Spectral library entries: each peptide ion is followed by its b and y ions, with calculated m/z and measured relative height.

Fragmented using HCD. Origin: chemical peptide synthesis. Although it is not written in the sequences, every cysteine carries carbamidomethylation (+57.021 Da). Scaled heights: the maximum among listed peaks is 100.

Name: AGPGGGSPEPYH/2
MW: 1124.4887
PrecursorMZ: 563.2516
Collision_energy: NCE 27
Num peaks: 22
129.066 1 b2+
156.077 10 y1+
226.119 2 b3+
283.140 5 b4+
319.140 1 y2+
340.162 4 b5+
397.183 2 b6+
416.193 13 y3+
484.215 4 b7+
499.222 100 y10++
527.733 18 y11++
545.235 1 y4+
581.268 1 b8+
642.288 15 y5+
710.310 2 b9+
729.320 4 y6+
786.342 6 y7+
843.363 11 y8+
900.385 13 y9+
970.427 1 b11+
997.437 1 y10+
1054.459 1 y11+

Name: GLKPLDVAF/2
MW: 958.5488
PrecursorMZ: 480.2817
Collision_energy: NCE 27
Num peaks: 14
166.086 100 y1+
171.113 4 b2+
237.123 33 y2+
299.208 2 b3+
312.689 3 b6++
336.192 1 y3+
362.224 3 b7++
397.742 1 b8++
509.345 3 b5+
624.372 53 b6+
661.356 4 y6+
723.440 60 b7+
789.451 7 y7+
794.477 44 b8+

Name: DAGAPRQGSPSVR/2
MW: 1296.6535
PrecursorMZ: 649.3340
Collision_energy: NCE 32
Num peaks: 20
175.119 17 y1+
187.071 3 b2+
244.093 13 b3+
274.187 2 y2+
315.130 5 b4+
458.272 2 y4+
492.273 5 y9++
512.744 2 b11++
527.791 1 y10++
556.302 3 y11++
568.284 2 b6+
591.821 100 y12++
602.326 5 y6+
730.384 6 y7+
753.364 1 b8+
840.396 7 b9+
937.449 1 b10+
983.538 1 y9+
1024.481 3 b11+
1123.549 7 b12+

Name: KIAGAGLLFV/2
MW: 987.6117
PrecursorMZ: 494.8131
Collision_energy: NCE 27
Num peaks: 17
118.086 25 y1+
242.186 1 b2+
265.155 70 y2+
306.197 3 b7++
313.223 2 b3+
362.739 6 b8++
378.239 3 y3+
436.274 3 b9++
441.282 4 b5+
498.303 3 b6+
548.344 1 y5+
611.388 33 b7+
676.403 1 y7+
724.472 100 b8+
747.440 1 y8+
860.524 1 y9+
871.540 27 b9+

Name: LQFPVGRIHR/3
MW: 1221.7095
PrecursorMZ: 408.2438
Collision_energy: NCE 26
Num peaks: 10
175.119 5 y1+
242.150 15 b2+
312.178 1 y2+
319.696 1 y5++
369.230 1 y6++
389.218 1 b3+
417.756 28 y7++
425.262 1 y3+
491.291 100 y8++
555.320 30 y9++

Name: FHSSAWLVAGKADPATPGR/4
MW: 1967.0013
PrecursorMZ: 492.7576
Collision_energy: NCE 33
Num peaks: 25
165.100 13 y3++
175.119 56 y1+
232.140 17 y2+
285.135 40 b2+
299.669 6 y6++
329.193 89 y3+
358.661 9 b6++
430.241 36 y4+
456.749 9 y9++
464.737 7 b8++
480.265 5 y14+++
485.259 29 y10++
501.278 9 y5+
520.778 52 y11++
530.236 38 b5+
532.955 9 y16+++
570.312 41 y12++
598.331 100 y6+
607.652 6 y18+++
626.854 8 y13++
685.846 19 b13++
713.358 15 y7+
716.315 46 b6+
784.395 31 y8+
829.399 29 b7+

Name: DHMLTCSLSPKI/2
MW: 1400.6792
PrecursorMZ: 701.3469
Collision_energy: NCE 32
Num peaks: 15
132.102 10 y1+
253.093 100 b2+
260.197 16 y2+
357.250 36 y3+
384.134 55 b3+
444.282 17 y4+
497.218 14 b4+
598.265 6 b5+
643.833 11 y11++
758.296 3 b6+
845.328 2 b7+
905.476 15 y8+
1018.560 17 y9+
1045.444 5 b9+
1149.601 15 y10+

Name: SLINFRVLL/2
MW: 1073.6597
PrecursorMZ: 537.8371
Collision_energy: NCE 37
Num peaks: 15
132.102 6 y1+
201.123 35 b2+
245.186 4 y2+
314.207 2 b3+
344.254 1 y3+
366.214 1 b6++
500.355 8 y4+
575.319 1 b5+
647.424 25 y5+
731.420 13 b6+
761.467 100 y6+
830.488 7 b7+
874.551 77 y7+
943.572 2 b8+
987.635 1 y8+

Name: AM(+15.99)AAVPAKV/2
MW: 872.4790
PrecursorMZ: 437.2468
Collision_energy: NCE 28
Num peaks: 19
118.086 1 y1+
207.639 1 y4++
219.080 43 b2+
246.181 19 y2+
257.173 1 y5++
290.117 24 b3+
317.218 4 y3+
328.211 1 y7++
361.154 18 b4+
378.707 1 b8++
401.728 10 y8++
414.271 100 y4+
460.222 11 b5+
513.340 19 y5+
557.275 2 b6+
584.377 16 y6+
628.312 3 b7+
655.414 61 y7+
802.449 1 y8+

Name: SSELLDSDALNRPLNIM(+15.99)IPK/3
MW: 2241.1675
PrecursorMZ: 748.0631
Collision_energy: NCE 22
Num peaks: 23
147.113 1 y1+
175.071 8 b2+
244.166 5 y2+
304.114 29 b3+
417.198 35 b4+
530.282 19 b5+
549.329 3 y9++
606.350 6 y10++
645.309 6 b6+
651.320 2 b12++
662.892 5 y11++
698.411 7 y12++
731.412 1 y6+
732.341 3 b7+
755.924 12 y13++
799.440 27 y14++
856.954 100 y15++
913.496 73 y16++
918.405 1 b9+
941.549 4 y8+
943.470 1 b17++
970.038 27 y17++
1034.559 10 y18++